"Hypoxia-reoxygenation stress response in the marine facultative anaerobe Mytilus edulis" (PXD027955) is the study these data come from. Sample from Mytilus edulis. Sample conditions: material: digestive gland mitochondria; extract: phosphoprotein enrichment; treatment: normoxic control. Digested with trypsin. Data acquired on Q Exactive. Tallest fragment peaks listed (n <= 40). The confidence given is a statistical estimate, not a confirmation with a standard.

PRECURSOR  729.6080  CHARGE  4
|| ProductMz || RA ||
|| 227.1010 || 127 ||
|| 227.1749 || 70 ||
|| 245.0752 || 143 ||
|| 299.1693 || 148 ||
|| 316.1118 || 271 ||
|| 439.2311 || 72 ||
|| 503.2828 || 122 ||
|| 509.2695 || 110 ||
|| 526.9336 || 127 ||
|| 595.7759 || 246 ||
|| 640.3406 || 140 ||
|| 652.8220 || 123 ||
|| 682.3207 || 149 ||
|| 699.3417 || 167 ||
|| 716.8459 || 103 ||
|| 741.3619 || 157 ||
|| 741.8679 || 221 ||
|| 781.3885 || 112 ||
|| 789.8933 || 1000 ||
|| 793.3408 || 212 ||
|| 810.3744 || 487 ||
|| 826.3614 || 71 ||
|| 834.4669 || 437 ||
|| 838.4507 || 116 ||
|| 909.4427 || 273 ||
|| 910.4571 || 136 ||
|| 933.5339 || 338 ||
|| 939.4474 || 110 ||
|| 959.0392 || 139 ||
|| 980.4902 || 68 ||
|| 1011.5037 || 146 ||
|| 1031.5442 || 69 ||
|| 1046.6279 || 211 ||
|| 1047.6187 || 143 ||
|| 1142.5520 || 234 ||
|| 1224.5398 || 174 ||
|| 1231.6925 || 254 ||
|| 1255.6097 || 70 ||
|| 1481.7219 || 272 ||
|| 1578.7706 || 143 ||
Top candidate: KYFDQQVAEDLPPEIMEELHNLEK
Confidence: 0.99
Modified residues: none; Molecular formula: C130H199N31O43S; Explained intensity: 62%; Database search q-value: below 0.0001; Organism: Mytilus edulis; Stretches of unproven order: K1-F3, D4-Q5, E9-D10, P13-I15, E17-L19, N21-K24
Matched peaks:
m/z 227.1010: int(PE)
m/z 245.0752: int(ED)
m/z 299.1693: int(QVA)
m/z 316.1118: int(AED)
m/z 439.2311: b3
m/z 503.2828: y4
m/z 526.9336: y13+++
m/z 640.3406: y5
m/z 682.3207: b5
m/z 741.3619: y12++
m/z 741.8679: y12++ isotope
m/z 781.3885: y13-NH3++
m/z 789.8933: y13++
m/z 793.3408: b6-NH3
m/z 810.3744: b6
m/z 909.4427: b7
m/z 980.4902: b8
m/z 1011.5037: y8
m/z 1142.5520: y9
m/z 1224.5398: b10
m/z 1481.7219: y12
m/z 1578.7706: y13